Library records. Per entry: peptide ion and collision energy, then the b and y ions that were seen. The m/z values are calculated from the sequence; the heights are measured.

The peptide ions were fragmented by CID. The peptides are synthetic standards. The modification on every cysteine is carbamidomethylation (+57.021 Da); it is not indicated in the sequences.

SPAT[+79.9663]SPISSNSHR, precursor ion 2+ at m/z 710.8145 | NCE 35
'1246.510': 60 [b12]
'1236.537': 60 [y11]
'1165.500': 80 [y10]
'1022.419': 60 [b10]
'984.486': 660 [y9]
'908.376': 10 [b9]
'897.454': 1000 [y8]
'821.344': 20 [b8]
'800.401': 60 [y7]
'734.312': 80 [b7]
'687.317': 550 [y6]
'667.298': 200 [y12++]
'623.759': 40 [b12++]
'618.772': 650 [y11++]
'600.285': 310 [y5]
'583.253': 390 [y10++]
'524.175': 230 [b5]
'513.253': 250 [y4]
'492.746': 150 [y9++]
'449.230': 90 [y8++]
'437.143': 100 [b4]
'399.210': 150 [y3]
'312.178': 40 [y2]
'256.129': 40 [b3]

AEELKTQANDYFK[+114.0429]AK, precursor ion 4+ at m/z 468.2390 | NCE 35
'1100.522': 10 [b10]
'899.952': 20 [y14++]
'770.420': 10 [y5]
'714.367': 20 [y11++]
'705.830': 10 [b12++]
'632.296': 140 [b11++]
'607.356': 230 [y4]
'600.304': 40 [y14+++]
'575.281': 20 [b14+++]
'571.309': 10 [b5]
'557.290': 560 [y13+++]
'551.602': 1000 [b13+++]
'535.767': 10 [y8++]
'514.275': 120 [y12+++]
'500.248': 20 [y7++]
'493.251': 10 [b9++]
'460.288': 240 [y3]
'443.214': 30 [b4]
'436.230': 10 [b8++]
'400.711': 20 [b7++]
'385.713': 70 [y5++]
'330.130': 30 [b3]
'304.182': 60 [y4++]
'218.150': 50 [y2]
'201.087': 130 [b2]

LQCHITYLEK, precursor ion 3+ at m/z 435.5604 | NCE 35
'766.435': 30 [y6]
'653.350': 150 [y5]
'596.295': 200 [y9++]
'579.784': 30 [b9++]
'552.303': 80 [y4]
'539.240': 100 [b4]
'532.266': 1000 [y8++]
'515.263': 20 [b8++]
'458.721': 10 [b7++]
'452.250': 20 [y7++]
'389.239': 20 [y3]
'383.721': 60 [y6++]
'377.189': 30 [b6++]
'326.665': 60 [b5++]
'270.123': 20 [b4++]
'242.150': 110 [b2]
'147.113': 20 [y1]

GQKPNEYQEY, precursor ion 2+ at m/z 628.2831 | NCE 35
'1074.485': 150 [b9]
'1070.479': 180 [y8]
'945.442': 600 [b8]
'942.384': 700 [y7]
'845.331': 10 [y6]
'817.384': 240 [b7]
'731.288': 20 [y5]
'654.321': 370 [b6]
'602.246': 380 [y4]
'537.746': 1000 [b9++]
'535.743': 70 [y8++]
'525.278': 70 [b5]
'473.225': 50 [b8++]
'439.182': 120 [y3]
'411.235': 10 [b4]
'409.196': 20 [b7++]
'314.182': 120 [b3]
'311.124': 130 [y2]
'186.087': 50 [b2]
'182.081': 40 [y1]

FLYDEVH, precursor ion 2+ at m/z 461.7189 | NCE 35
'775.362': 40 [y6]
'662.278': 1000 [y5]
'539.250': 10 [b4]
'499.215': 90 [y4]
'424.223': 50 [b3]
'388.185': 10 [y6++]
'384.188': 20 [y3]
'331.643': 20 [y5++]
'261.160': 310 [b2]
'255.145': 20 [y2]
'156.077': 10 [y1]

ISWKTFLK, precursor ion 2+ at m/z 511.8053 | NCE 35
'909.519': 400 [y7]
'876.498': 80 [b7]
'822.487': 680 [y6]
'763.414': 50 [b6]
'636.408': 330 [y5]
'616.345': 60 [b5]
'455.263': 1000 [y7++]
'438.753': 50 [b7++]
'411.747': 600 [y6++]
'407.265': 30 [y3]
'387.203': 30 [b3]
'382.211': 40 [b6++]
'318.708': 10 [y5++]
'308.676': 10 [b5++]
'260.197': 50 [y2]
'258.152': 20 [b4++]
'201.123': 150 [b2]
'147.113': 40 [y1]

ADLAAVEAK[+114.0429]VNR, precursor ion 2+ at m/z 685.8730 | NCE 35
'1196.627': 100 [b11]
'1082.584': 170 [b10]
'1071.591': 60 [y9]
'1000.553': 340 [y8]
'983.516': 240 [b9]
'929.516': 620 [y7]
'830.448': 1000 [y6]
'741.378': 170 [b8]
'701.405': 570 [y5]
'670.341': 230 [b7]
'650.354': 60 [y11++]
'630.368': 410 [y4]
'598.817': 30 [b11++]
'592.841': 330 [y10++]
'541.796': 100 [b10++]
'541.298': 330 [b6]
'536.299': 130 [y9++]
'500.780': 50 [y8++]
'492.261': 10 [b9++]
'465.262': 20 [y7++]
'442.230': 310 [b5]
'388.230': 310 [y3]
'371.193': 170 [b4]
'300.155': 140 [b3]
'289.162': 180 [y2]

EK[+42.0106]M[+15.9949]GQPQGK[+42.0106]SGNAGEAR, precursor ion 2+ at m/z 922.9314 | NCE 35
'1670.744': 20 [b16]
'1599.707': 10 [b15]
'1545.707': 20 [y15]
'1413.643': 20 [b13]
'1398.672': 60 [y14]
'1342.606': 20 [b12]
'1213.592': 1000 [y12]
'1171.541': 20 [b10]
'1116.539': 30 [y11]
'1084.509': 70 [b9]
'988.481': 190 [y10]
'931.459': 40 [y9]
'914.404': 20 [b8]
'858.410': 40 [y16++]
'857.382': 50 [b7]
'773.357': 70 [y15++]
'761.354': 300 [y8]
'674.322': 120 [y7]
'632.271': 70 [b5]
'617.300': 20 [y6]
'614.785': 170 [b11++]
'607.300': 40 [y12++]
'504.212': 20 [b4]
'503.257': 90 [y5]
'447.191': 10 [b3]
'432.220': 50 [y4]

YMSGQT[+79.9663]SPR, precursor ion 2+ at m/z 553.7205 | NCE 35
'943.370': 90 [y8]
'932.322': 10 [b8]
'835.269': 10 [b7]
'812.330': 1000 [y7]
'748.237': 20 [b6]
'725.298': 140 [y6]
'668.276': 30 [y5]
'567.223': 30 [b5]
'540.218': 70 [y4]
'472.189': 170 [y8++]
'439.165': 20 [b4]
'406.669': 200 [y7++]
'382.143': 130 [b3]
'363.153': 10 [y6++]
'359.204': 150 [y3]
'334.642': 20 [y5++]
'295.111': 240 [b2]
'272.172': 100 [y2]
'175.119': 30 [y1]

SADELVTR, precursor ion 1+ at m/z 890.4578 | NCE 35
'732.389': 90 [y6]
'617.362': 1000 [y5]
'615.298': 20 [b6]
'516.230': 60 [b5]
'488.319': 180 [y4]
'403.146': 30 [b4]
'375.235': 20 [y3]
'276.167': 20 [y2]

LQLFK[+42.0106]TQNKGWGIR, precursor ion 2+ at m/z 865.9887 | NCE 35
'1556.858': 80 [b13]
'1489.827': 170 [y12]
'1443.774': 20 [b12]
'1386.753': 130 [b11]
'1376.743': 210 [y11]
'1229.675': 390 [y10]
'1200.674': 70 [b10]
'1143.652': 60 [b9]
'1059.569': 860 [y9]
'1015.557': 60 [b8]
'958.522': 260 [y8]
'901.514': 30 [b7]
'830.463': 320 [y7]
'809.447': 240 [y13++]
'778.933': 40 [b13++]
'773.456': 50 [b6]
'745.417': 1000 [y12++]
'722.391': 20 [b12++]
'716.420': 210 [y6]
'688.875': 490 [y11++]
'672.408': 120 [b5]
'615.341': 90 [y10++]
'600.840': 10 [b10++]
'588.325': 570 [y5]
'572.330': 20 [b9++]
'531.304': 140 [y4]
'530.288': 10 [y9++]
'502.302': 50 [b4]
'355.234': 110 [b3]
'345.224': 120 [y3]
'288.203': 10 [y2]
'242.150': 10 [b2]

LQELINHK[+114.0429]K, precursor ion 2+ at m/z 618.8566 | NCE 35
'1123.622': 10 [y8]
'1090.600': 200 [b8]
'995.563': 1000 [y7]
'866.521': 680 [y6]
'848.462': 320 [b7]
'753.437': 660 [y5]
'711.404': 30 [b6]
'640.353': 800 [y4]
'597.361': 230 [b5]
'562.315': 910 [y8++]
'545.804': 140 [b8++]
'526.310': 460 [y3]
'498.285': 380 [y7++]
'484.277': 320 [b4]
'433.764': 40 [y6++]
'389.251': 380 [y2]
'377.222': 20 [y5++]
'371.193': 540 [b3]
'320.680': 10 [y4++]
'242.150': 440 [b2]